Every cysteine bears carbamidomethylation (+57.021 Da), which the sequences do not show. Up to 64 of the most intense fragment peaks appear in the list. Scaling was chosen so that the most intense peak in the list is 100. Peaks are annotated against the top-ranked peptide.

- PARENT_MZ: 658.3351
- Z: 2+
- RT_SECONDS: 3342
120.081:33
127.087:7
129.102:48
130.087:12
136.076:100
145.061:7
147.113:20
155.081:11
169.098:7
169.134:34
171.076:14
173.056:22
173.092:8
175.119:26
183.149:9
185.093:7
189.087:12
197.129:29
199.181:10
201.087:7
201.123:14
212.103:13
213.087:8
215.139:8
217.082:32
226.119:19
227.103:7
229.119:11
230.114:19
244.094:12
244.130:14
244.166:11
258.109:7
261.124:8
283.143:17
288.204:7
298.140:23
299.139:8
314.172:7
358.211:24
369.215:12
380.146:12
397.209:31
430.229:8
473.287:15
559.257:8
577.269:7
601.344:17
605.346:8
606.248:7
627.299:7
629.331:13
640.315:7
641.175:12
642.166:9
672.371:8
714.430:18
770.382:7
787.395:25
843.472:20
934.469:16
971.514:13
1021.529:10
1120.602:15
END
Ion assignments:
  175.119 y1+ +R
  288.204 y2+ +L
  473.287 y4+ +GQ
  601.344 y5+ +Q
  714.430 y6+ +L
  843.472 y7+ +E
  173.056 b1+ +(+43.01)-E
  244.094 b2+ +A
  145.061 a1+
Sequence: (+43.01)-EATQELQGQLR
Probability: 0.90
Alternatives: none
Mods: carbamylation on the N-terminus | Chemical formula: C53H90N18O21 | Backbone bonds with an ion: 8 of 10 | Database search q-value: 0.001 | Measured neutral mass: 1314.656 Da | Order not fixed by the main ion series: T3-Q4, G8-Q9

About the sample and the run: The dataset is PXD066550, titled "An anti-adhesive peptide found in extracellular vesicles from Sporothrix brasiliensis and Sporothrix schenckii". The material is from Sporothrix sp. Proteins were subjected to digestion with trypsin. Mass spectrometer Orbitrap Exploris 480, fragmentation HCD.